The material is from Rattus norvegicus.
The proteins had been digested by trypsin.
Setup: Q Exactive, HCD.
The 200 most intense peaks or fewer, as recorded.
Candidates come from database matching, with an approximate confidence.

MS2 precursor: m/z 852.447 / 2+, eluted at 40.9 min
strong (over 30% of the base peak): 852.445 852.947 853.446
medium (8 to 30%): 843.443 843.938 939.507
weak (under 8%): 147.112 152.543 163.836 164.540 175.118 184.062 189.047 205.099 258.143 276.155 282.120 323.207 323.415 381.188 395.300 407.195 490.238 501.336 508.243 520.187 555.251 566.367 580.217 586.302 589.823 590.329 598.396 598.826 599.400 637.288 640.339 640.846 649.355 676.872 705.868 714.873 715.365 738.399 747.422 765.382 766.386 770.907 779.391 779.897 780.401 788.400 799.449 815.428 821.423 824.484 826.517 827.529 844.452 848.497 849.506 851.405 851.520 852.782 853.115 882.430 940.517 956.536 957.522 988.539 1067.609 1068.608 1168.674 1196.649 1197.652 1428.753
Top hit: LGGK(me3)LSPEDKETMEK
Match confidence: leaning, 80%
Other candidates: anything else (doubtful, 20%)
Neutral mass: 1702.879 Da
Ion assignments: 147.112 [y1] | 258.143 [y2-H2O] | 276.155 [y2] | 407.195 [y3] | 490.238 [y4-H2O] | 508.243 [y4] | 589.823 [b11-H2O^2] | 590.329 [b11-H2O^2 13C] | 598.396 [b6] | 598.826 [b11^2] | 599.400 [b6 13C] | 637.288 [y5] | 640.339 [b12-H2O^2] | 640.846 [b12-H2O^2 13C] | 649.355 [b12^2] | 705.868 [b13-H2O^2] | 714.873 [b13^2] | 765.382 [y6] | 766.386 [y6 13C] | 779.391 [b14^2] | 779.897 [b14^2 13C] | 780.401 [b14^2 13C2] | 824.484 [b8] | 843.443 [precursor-H2O^2] | 843.938 [precursor-H2O^2 13C] | 852.445 [precursor^2] | 852.947 [precursor^2 13C] | 853.446 [precursor^2 13C2] | 939.507 [b9] | 940.517 [b9 13C] | 1067.609 [b10] | 1068.608 [b10 13C] | 1196.649 [b11] | 1197.652 [b11 13C] | 1428.753 [b13]